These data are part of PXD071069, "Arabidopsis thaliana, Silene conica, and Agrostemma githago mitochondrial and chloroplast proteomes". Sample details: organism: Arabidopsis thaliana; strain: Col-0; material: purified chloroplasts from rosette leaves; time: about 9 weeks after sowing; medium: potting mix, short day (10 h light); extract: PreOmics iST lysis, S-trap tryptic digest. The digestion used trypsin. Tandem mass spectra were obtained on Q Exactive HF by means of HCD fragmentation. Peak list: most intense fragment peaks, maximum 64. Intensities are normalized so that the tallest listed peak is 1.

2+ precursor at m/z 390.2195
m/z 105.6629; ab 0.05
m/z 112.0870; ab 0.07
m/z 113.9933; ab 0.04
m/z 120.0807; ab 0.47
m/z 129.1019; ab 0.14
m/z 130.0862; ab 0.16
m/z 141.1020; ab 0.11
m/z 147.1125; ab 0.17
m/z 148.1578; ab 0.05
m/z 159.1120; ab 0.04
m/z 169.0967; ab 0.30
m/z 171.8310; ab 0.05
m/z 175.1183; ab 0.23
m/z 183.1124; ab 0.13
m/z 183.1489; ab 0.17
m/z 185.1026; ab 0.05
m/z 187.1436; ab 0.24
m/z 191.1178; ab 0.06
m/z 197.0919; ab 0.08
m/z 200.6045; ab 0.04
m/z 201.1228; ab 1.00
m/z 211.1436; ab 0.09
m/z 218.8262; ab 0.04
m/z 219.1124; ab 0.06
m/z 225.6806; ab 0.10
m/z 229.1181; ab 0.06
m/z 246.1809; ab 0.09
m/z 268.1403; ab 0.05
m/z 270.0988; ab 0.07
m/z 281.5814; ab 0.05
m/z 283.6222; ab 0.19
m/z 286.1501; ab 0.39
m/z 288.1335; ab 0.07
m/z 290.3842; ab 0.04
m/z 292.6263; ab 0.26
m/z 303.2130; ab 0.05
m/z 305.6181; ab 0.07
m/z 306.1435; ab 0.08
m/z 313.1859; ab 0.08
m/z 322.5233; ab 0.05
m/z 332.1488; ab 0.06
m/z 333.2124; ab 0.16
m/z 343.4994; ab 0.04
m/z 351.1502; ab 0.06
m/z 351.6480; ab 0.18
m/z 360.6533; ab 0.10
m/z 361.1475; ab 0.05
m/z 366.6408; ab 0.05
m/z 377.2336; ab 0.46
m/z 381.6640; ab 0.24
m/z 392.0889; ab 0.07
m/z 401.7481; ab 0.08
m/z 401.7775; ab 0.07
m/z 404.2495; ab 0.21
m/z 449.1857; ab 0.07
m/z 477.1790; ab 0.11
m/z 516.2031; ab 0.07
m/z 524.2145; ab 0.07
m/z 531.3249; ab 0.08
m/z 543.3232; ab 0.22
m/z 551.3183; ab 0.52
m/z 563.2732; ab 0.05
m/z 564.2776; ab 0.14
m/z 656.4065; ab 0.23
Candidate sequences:
1. DLFASVK (99%)
Modified residues: none
Chemical formula: C36H58N8O11
Intensity explained: 35%
Protein match: Uncharacterized protein At2g34460, chloroplastic (At2g34460, Q8H124)
Residues: 272-278
Stretches of unproven order: D1-L2
Interpreted peaks: 120.0807 is imm. F; 129.1019 is y1-H2O; 130.0862 is y1-NH3; 147.1125 is y1; 201.1228 is a2; 229.1181 is b2; 246.1809 is y2; 288.1335 is int. FAS-H2O; 306.1435 is int. FAS; 333.2124 is y3; 404.2495 is y4; 551.3183 is y5